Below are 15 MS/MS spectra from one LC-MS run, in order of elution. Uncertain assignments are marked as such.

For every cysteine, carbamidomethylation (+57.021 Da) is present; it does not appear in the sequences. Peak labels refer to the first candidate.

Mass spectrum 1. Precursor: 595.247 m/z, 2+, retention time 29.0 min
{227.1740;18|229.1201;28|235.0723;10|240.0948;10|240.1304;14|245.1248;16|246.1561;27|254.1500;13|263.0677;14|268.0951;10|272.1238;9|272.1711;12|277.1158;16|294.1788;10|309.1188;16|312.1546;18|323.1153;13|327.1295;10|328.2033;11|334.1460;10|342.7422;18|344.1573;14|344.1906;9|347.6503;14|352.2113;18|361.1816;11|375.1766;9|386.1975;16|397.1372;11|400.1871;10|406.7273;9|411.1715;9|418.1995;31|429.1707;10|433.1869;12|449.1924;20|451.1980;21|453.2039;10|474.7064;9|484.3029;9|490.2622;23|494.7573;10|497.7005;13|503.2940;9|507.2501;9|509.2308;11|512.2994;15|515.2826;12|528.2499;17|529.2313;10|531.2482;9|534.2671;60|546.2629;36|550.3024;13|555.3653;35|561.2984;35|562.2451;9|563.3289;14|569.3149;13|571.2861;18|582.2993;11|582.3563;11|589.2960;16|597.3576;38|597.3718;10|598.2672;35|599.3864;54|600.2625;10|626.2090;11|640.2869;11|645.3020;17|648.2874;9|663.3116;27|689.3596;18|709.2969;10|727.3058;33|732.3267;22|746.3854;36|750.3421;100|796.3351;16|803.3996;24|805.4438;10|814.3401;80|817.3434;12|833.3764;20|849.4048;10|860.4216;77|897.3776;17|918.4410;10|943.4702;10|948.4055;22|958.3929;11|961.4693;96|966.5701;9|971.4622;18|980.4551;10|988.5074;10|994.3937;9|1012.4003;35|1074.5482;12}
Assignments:
- y4, 598.2672
- y5, 727.3058
- y6, 814.3401
- b2, 229.1201
- y5-H2O, 709.2969
- y6-H2O, 796.3351
- y7-CH4SO, 897.3776
- y8-CH4SO, 1012.4003
- b3-CH4SO, 312.1546
Hits: {"LDM(ox)SEYMER": "75%"}

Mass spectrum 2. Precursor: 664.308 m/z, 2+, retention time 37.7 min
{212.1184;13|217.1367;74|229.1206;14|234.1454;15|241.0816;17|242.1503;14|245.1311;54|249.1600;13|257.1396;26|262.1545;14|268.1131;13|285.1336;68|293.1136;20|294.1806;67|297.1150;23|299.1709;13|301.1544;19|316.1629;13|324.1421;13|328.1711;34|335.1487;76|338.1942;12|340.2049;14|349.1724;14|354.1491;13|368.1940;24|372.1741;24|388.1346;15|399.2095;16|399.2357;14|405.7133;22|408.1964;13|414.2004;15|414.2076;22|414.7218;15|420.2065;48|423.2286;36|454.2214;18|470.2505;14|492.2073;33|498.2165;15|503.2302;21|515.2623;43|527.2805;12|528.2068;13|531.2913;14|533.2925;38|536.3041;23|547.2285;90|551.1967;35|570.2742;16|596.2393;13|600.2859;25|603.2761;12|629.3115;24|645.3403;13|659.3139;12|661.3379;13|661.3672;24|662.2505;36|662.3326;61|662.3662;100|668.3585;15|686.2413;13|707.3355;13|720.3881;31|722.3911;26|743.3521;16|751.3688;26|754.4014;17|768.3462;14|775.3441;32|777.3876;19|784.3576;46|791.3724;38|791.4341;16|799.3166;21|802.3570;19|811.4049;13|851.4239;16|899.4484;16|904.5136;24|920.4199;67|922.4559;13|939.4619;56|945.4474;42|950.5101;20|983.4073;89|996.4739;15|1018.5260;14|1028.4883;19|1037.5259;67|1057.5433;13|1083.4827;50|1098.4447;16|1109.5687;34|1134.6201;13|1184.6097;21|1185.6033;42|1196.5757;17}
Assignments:
- y2, 234.1454
- y3, 349.1724
- y4, 420.2065
- y5, 533.2925
- y6, 662.3326
- y7, 791.3724
- y8, 920.4199
- y9, 1083.4827
- y10, 1196.5757
- b2, 245.1311
- b3, 408.1964
- a2, 217.1367
Hits: {"MLYEEEIADSK": "99%"}
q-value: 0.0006

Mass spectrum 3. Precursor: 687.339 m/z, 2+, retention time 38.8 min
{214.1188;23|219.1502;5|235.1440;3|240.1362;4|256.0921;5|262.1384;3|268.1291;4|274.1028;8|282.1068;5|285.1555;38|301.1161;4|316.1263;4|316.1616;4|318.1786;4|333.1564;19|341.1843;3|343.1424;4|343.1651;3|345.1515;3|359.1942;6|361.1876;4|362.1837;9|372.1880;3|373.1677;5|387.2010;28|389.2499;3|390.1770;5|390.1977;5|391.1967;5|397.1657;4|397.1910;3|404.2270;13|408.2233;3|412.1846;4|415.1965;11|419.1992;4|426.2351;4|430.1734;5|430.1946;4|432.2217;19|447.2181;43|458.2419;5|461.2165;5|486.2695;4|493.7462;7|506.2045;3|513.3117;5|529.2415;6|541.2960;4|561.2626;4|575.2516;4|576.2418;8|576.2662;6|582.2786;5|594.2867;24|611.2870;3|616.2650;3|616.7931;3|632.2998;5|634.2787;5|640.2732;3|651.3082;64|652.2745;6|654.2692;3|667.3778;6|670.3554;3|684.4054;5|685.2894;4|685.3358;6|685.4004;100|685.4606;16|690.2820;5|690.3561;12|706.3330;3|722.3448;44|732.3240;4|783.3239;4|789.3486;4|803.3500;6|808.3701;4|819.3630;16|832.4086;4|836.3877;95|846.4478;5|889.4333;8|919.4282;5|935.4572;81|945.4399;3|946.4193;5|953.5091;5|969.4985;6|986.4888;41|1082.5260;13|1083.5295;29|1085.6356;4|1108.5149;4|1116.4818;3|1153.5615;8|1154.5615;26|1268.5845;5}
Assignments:
- y3, 361.1876
- y4, 432.2217
- y5, 561.2626
- y6, 632.2998
- y8, 832.4086
- y9, 889.4333
- y10, 986.4888
- y10(2+), 493.7462
- b3, 274.1028
- b12, 1083.5295
- y4-NH3, 415.1965
- b3-H2O, 256.0921
Hits: {"ESGLPGSIAEAADR selected as M+1": "85%"}
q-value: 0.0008

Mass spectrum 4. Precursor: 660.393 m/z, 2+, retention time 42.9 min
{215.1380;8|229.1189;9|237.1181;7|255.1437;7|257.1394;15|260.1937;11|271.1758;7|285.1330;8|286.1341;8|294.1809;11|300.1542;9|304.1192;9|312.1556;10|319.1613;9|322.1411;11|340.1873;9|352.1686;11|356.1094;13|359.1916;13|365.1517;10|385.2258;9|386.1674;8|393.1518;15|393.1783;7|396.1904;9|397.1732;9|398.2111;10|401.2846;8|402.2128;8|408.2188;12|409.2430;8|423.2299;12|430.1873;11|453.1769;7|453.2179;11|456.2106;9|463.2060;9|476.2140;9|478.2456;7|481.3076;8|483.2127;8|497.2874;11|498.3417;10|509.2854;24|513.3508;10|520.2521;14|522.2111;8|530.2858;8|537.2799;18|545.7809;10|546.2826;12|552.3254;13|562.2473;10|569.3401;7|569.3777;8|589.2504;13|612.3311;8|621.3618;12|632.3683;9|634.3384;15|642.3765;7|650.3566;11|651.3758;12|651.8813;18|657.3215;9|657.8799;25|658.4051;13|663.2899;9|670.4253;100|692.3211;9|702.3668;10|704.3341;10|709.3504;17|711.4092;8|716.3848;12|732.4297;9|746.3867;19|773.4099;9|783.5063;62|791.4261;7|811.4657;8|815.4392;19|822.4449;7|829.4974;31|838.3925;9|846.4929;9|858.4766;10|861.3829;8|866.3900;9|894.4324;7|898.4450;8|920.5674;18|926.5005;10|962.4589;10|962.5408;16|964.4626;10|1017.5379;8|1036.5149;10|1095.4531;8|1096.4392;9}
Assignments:
- y3, 401.2846
- y4, 498.3417
- y5, 569.3777
- y6, 670.4253
- y7, 783.5063
- y8, 920.5674
- b2, 215.1380
- b5, 537.2799
- b6, 650.3566
- b8, 822.4449
- y2-NH3, 271.1758
- y4-NH3, 481.3076
- b5-NH3, 520.2521
- a5, 509.2854
- precursor-H2O(2+), 651.3758
- precursor-NH3(2+), 651.8813
Hits: {"TLANHITAPILR": "99%"}
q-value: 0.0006

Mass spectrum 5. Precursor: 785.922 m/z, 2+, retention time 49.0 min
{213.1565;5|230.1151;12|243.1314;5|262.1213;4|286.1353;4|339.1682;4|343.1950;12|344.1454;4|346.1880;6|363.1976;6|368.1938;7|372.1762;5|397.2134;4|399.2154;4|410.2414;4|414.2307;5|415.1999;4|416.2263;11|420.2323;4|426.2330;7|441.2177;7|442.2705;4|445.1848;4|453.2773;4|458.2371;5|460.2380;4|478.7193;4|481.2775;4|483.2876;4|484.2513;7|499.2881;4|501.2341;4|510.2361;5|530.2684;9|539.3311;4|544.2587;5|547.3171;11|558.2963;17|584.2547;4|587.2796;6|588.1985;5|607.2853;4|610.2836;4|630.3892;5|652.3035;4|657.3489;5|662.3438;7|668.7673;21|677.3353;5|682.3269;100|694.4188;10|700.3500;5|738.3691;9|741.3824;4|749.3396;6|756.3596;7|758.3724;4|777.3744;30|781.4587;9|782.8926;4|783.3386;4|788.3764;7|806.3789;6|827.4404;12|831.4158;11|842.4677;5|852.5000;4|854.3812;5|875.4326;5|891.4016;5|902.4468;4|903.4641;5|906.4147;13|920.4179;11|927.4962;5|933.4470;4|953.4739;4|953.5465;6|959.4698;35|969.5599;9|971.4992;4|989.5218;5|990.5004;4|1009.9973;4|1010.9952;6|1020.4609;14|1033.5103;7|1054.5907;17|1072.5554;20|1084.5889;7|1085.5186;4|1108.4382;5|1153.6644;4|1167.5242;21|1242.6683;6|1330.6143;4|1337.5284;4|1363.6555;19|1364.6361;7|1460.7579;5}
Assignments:
- y6, 558.2963
- y8, 831.4158
- y9, 902.4468
- y10, 959.4698
- y11, 1072.5554
- y13, 1242.6683
- y14(2+), 657.3489
- b6, 499.2881
- b5-H2O, 368.1938
- b6-H2O, 481.2775
Hits: {"SVAAGLLGACLPGTGAR": "90%"}
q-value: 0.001

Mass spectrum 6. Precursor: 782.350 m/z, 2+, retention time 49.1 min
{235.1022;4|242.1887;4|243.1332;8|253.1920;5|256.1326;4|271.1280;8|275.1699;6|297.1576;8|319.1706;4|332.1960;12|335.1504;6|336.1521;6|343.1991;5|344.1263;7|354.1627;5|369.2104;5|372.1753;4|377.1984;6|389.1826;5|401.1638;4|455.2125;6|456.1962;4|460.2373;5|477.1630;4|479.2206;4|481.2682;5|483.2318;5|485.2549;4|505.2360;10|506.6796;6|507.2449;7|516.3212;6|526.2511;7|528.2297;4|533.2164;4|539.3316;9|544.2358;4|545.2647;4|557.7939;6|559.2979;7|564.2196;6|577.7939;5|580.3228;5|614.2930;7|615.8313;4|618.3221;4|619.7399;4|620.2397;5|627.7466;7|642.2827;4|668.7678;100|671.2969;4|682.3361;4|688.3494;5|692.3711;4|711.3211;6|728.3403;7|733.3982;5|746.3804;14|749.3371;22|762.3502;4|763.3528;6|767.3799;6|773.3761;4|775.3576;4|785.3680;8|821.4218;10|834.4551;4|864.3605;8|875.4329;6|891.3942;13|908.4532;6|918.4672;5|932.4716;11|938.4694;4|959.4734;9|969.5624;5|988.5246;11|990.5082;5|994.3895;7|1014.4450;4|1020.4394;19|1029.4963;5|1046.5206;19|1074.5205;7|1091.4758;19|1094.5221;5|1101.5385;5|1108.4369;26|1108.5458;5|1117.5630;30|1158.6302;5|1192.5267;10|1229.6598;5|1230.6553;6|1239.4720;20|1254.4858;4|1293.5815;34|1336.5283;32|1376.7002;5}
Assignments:
- y3, 485.2549
- y4, 614.2930
- y5, 728.3403
- y6, 891.3942
- y7, 1020.4394
- y8, 1091.4758
- y9, 1192.5267
- y10, 1293.5815
- b2, 271.1280
- b3, 372.1753
- b3-H2O, 354.1627
- b4-H2O, 455.2125
- b5-H2O, 526.2511
- a2, 243.1332
Hits: {"(ac)-EVTTAEYNEFYR": "85%"}
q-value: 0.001

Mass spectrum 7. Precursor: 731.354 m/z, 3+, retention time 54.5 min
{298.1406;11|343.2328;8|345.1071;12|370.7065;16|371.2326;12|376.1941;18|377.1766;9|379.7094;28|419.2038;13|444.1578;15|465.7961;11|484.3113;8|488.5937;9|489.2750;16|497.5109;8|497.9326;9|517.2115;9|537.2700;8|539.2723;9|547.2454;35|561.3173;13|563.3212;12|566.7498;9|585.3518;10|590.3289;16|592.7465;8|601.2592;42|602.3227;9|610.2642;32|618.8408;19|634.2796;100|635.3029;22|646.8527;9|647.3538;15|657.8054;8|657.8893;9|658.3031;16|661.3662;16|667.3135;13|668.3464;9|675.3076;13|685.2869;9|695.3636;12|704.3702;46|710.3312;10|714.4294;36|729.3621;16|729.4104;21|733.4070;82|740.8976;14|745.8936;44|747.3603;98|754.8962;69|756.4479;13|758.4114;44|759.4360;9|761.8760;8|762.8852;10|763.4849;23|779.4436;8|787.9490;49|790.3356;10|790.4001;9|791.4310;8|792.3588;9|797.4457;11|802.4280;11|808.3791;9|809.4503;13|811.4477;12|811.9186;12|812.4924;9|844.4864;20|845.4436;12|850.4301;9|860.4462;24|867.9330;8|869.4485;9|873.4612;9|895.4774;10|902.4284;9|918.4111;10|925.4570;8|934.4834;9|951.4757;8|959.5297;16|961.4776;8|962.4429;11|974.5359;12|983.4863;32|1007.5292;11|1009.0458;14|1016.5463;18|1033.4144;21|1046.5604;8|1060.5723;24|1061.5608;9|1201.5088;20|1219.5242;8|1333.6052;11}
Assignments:
- y4, 547.2454
- y5, 634.2796
- y6, 747.3603
- y7, 860.4462
- y9, 1060.5723
- b5, 675.3076
- b6, 790.3356
- b8, 1033.4144
- b8(2+), 517.2115
- b9(2+), 566.7498
- b10, 1219.5242
- b10(2+), 610.2642
- y6-H2O, 729.3621
- b10-H2O, 1201.5088
- b10-H2O(2+), 601.2592
- b11-H2O(2+), 657.8054
- b11-NH3(2+), 658.3031
Hits: {"(+26)-RYEAEDQDVSLLLSEQDR": "60%"}

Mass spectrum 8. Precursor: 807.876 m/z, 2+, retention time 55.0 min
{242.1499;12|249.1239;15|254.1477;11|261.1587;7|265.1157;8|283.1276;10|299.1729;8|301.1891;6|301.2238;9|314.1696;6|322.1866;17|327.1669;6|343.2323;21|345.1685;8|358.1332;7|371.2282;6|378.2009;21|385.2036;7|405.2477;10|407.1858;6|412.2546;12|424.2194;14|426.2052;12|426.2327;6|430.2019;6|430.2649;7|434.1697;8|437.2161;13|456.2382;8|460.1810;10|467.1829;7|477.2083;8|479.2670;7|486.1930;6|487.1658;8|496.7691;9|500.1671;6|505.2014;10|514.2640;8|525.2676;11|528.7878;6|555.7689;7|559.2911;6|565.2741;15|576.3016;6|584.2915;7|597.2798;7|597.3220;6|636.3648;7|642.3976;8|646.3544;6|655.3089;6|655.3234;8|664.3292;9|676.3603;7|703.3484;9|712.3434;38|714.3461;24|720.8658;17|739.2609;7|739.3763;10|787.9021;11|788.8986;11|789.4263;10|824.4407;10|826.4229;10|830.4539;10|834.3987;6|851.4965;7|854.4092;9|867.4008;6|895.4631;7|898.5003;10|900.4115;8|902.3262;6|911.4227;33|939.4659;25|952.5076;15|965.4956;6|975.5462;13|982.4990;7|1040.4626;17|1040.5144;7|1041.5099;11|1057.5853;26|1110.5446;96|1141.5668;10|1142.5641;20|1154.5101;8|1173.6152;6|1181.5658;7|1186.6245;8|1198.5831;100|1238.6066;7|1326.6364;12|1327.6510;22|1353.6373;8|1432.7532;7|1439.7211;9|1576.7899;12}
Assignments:
- y6, 714.3461
- y8, 900.4115
- y10, 1110.5446
- y10(2+), 555.7689
- y11, 1181.5658
- y12, 1238.6066
- y13, 1353.6373
- b4, 434.1697
- b5, 505.2014
- a5, 477.2083
Hits: {"NFDGAPIADSEFFGK": "85%"}
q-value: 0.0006

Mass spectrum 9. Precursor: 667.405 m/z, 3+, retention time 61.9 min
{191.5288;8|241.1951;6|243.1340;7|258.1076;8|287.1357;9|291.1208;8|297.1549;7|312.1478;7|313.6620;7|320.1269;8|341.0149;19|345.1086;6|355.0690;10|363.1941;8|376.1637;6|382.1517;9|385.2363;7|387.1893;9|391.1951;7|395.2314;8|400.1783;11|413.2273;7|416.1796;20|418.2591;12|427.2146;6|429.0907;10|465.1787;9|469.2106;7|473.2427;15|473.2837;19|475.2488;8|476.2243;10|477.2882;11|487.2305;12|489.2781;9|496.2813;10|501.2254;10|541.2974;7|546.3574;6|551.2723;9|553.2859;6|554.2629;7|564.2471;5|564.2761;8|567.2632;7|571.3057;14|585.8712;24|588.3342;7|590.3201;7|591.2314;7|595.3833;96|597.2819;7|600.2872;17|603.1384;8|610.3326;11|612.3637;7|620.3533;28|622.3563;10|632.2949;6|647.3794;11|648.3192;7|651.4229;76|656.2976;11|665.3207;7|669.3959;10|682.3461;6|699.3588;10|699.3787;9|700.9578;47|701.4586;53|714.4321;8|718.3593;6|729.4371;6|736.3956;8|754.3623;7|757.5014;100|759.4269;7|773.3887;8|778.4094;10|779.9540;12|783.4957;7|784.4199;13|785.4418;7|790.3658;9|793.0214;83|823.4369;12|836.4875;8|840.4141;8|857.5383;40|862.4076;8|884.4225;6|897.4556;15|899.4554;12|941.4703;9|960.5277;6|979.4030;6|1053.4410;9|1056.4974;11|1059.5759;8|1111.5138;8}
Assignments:
- y10(2+), 546.3574
- y12(2+), 651.4229
- y13(2+), 700.9578
- y14(2+), 757.5014
- y15(2+), 793.0214
- y16(2+), 857.5383
- b3, 287.1357
- b4, 416.1796
- b7, 699.3588
- b5-H2O, 469.2106
- b7-NH3, 682.3461
- y13(2+) isotope, 701.4586
Hits: {"SAQEAIVLPPLVALAVRPR": "90%"}
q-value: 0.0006
Organism: Arabidopsis thaliana

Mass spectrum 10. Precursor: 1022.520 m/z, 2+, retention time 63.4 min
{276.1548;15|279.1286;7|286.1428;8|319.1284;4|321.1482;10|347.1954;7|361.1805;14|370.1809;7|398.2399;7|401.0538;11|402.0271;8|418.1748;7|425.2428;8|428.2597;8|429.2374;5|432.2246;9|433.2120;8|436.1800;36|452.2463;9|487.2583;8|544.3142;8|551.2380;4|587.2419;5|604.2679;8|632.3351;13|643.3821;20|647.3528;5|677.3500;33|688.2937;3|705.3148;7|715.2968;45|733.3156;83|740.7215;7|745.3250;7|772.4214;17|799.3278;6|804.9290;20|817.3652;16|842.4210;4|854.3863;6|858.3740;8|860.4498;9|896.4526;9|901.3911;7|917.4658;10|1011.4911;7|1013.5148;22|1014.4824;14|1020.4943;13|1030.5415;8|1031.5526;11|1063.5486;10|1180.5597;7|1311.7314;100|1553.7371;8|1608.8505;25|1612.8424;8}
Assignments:
- y3, 361.1805
- y4, 432.2246
- y6, 632.3351
- y9, 917.4658
- y10, 1030.5415
- y13, 1311.7314
- y16, 1608.8505
- y16(2+), 804.9290
- b4, 436.1800
- b6, 604.2679
- b7, 733.3156
- b9, 901.3911
- b10, 1014.4824
- b16, 1612.8424
- y13-H2O(2+), 647.3528
- y18-H2O(2+), 896.4526
- b4-H2O, 418.1748
- b6-NH3, 587.2419
- b7-H2O, 715.2968
- a3, 321.1482
- a7, 705.3148
- precursor-H2O(2+), 1013.5148
Hits: {"SFNSPAEPALLDVASIAADR": "90%"}
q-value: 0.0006

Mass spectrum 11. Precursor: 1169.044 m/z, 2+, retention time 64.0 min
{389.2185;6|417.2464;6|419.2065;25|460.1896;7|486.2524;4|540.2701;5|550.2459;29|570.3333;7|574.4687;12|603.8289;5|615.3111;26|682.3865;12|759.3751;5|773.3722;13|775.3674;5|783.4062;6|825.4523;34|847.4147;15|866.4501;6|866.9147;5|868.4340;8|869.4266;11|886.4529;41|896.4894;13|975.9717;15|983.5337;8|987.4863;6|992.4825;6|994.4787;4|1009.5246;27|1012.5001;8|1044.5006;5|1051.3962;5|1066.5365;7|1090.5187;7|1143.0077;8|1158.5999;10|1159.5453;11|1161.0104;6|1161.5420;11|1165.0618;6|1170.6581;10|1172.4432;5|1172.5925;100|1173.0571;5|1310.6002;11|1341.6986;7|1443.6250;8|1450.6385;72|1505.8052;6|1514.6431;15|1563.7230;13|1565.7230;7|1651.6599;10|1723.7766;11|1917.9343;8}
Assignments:
- y3, 419.2065
- y4, 550.2459
- y7, 847.4147
- y8, 994.4787
- y12, 1450.6385
- y13, 1563.7230
- b7, 773.3722
- b8, 886.4529
- y4-CH4SO, 486.2524
- b5-NH3, 540.2701
- b8-H2O, 868.4340
- b8-NH3, 869.4266
- precursor-H2O(2+), 1159.5453
Hits: {"NISELSEIPDEDFPSIMPM(ox)R selected as M+1": "85%"}
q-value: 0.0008

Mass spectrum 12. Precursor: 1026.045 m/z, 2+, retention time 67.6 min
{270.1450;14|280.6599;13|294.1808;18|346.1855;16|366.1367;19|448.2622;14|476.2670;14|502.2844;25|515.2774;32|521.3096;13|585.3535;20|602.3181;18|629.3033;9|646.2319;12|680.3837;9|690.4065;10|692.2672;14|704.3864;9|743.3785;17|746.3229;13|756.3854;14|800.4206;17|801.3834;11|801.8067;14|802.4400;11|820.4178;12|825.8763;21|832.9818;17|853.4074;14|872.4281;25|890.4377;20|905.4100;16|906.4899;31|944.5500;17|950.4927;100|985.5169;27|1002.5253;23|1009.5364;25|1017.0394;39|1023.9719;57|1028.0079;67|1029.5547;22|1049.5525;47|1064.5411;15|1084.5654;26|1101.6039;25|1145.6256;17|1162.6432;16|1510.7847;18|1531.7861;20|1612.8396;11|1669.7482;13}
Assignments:
- y2, 294.1808
- y4, 521.3096
- y9, 950.4927
- y10, 1049.5525
- y11, 1162.6432
- y14, 1510.7847
- b10, 1002.5253
- b11, 1101.6039
- y11-NH3, 1145.6256
- b11-NH3, 1084.5654
- precursor-H2O(2+), 1017.0394
Hits: {"ALGALDNSFLVGDSGIQVFK": "90%"}
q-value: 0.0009

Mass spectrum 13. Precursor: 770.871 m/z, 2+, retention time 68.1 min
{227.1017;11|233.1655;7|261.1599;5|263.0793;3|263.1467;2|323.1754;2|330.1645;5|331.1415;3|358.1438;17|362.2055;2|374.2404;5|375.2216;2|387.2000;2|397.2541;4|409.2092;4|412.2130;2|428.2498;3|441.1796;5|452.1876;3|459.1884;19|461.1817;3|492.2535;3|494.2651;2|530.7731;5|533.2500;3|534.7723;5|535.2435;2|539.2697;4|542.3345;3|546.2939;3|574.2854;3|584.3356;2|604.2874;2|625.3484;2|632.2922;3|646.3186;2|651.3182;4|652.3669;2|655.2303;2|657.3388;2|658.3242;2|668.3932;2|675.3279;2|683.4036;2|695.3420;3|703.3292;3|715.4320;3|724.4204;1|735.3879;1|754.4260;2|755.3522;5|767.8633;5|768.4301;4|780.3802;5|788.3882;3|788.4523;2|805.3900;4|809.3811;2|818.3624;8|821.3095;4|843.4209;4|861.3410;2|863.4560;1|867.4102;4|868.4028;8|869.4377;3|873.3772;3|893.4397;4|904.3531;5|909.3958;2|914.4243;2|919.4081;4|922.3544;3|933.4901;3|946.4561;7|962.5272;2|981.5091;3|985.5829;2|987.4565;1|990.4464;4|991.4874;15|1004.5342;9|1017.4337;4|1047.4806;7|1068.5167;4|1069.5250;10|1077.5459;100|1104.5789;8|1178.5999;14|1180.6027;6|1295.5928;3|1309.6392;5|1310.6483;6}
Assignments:
- y4, 494.2651
- b2, 261.1599
- b3, 374.2404
- b5, 542.3345
- b9, 1047.4806
- b11, 1295.5928
- y3-NH3, 330.1645
- a2, 233.1655
Hits: {"FLLPASECEFTLN": "55%"}

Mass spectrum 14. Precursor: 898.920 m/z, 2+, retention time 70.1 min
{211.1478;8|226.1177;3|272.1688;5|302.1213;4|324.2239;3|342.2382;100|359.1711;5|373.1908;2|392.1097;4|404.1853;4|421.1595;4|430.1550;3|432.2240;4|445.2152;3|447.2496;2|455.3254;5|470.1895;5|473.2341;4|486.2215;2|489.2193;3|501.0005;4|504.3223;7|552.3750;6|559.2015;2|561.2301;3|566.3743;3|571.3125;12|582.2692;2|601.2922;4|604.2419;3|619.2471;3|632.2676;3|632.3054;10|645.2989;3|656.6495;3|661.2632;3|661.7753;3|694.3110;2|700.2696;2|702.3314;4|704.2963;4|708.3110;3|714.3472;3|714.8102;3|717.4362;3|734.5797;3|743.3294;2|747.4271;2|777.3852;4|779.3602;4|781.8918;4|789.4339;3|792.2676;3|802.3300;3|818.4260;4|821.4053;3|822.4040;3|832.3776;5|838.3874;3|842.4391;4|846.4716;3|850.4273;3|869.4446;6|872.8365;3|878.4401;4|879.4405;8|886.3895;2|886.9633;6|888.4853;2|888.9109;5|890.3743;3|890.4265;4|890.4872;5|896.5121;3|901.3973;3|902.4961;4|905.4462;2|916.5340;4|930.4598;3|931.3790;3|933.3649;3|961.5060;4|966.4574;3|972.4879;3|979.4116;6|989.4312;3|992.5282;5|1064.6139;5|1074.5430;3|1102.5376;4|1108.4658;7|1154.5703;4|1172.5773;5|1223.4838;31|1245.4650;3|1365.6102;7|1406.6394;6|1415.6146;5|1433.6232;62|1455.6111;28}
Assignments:
- y3, 342.2382
- y4, 455.3254
- y5, 552.3750
- y7, 818.4260
- y12, 1365.6102
- b5, 432.2240
- b7, 632.3054
- b9, 832.3776
- b10, 979.4116
- b11, 1108.4658
- b12, 1245.4650
- b14, 1455.6111
- b8-H2O, 743.3294
- precursor-NH3(2+), 890.4265
Hits: {"VGGFAAEEAM(ox)EDPIPIL plus a sodium ion in place of a proton (+21.982 Da), site not determined": "90%"}

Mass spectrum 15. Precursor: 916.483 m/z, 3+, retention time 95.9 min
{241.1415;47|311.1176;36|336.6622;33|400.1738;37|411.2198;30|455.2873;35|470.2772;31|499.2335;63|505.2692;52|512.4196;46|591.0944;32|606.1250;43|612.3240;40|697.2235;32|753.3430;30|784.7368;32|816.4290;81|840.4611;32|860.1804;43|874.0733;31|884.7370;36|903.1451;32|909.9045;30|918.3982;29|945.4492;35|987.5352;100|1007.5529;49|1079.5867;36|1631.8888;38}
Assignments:
- y3, 411.2198
- y8, 1007.5529
- y14, 1631.8888
- y14(2+), 816.4290
- b3, 400.1738
- b4, 499.2335
- b5, 612.3240
- b8, 987.5352
- int IEVL, 455.2873
Hits: {"(ac)-DIEVLYLVEPIDEVAIQNLQTYK": "35%"}

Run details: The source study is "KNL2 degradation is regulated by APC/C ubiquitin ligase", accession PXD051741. The sample was obtained from Arabidopsis thaliana. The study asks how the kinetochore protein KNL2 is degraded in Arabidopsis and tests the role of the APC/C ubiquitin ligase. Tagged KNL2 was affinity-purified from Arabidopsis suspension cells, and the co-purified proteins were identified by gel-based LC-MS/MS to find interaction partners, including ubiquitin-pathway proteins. GS-tagged KNL2 was affinity-purified on IgG magnetic beads from PSB-D cell extracts, separated by SDS-PAGE, and the gel lanes were sliced and digested in-gel with trypsin. Peptides were run on a C18 nanoLC coupled to a maXis plus UHR-QTOF with DDA and CID. The sample: extract: IgG bead affinity purification, in-gel tryptic digest. Digestion of the proteins employed trypsin. Tandem mass spectra were obtained on maXis.